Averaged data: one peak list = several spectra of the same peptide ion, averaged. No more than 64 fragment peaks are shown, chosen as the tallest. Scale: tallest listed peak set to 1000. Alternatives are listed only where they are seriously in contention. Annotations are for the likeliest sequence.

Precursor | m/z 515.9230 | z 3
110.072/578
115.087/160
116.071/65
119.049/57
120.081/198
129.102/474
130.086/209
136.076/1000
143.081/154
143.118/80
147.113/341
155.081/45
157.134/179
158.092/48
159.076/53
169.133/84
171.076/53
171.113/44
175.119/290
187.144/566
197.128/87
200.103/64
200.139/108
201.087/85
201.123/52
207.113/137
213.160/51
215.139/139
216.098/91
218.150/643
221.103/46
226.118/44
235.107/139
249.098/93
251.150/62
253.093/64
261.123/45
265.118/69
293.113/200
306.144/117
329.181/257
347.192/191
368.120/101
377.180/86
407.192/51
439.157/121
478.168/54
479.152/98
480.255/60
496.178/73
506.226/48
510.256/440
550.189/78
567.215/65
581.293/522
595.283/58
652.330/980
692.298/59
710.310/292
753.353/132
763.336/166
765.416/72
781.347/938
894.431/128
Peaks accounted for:
147.113  y1
218.150  y2
347.192  y3
510.256  y4
581.293  y5
652.330  y6
765.416  y7
215.139  b2
480.255  b4
595.283  b5
710.310  b6
781.347  b7
894.431  b8
129.102  y1-H2O
130.086  y1-NH3
200.139  y2-H2O
201.123  y2-NH3
329.181  y3-H2O
197.128  b2-H2O
692.298  b6-H2O
763.336  b7-H2O
187.144  a2
753.353  a7
115.087  internal AA-CO
143.081  internal AA
201.087  internal EA
207.113  internal AY-CO
235.107  internal AY
253.093  internal HD
265.118  internal YE-CO
293.113  internal YE
306.144  internal AAY
368.120  internal HDD
439.157  internal HDDA
496.178  internal QHDD
110.072  imm H
136.076  imm Y
Matches:
  TLQHDDAIAAYEAK: 99%
Monoisotopic mass: 1544.7471 Da | Species: Escherichia coli

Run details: organism=Escherichia coli. Fragmentation type: HCD.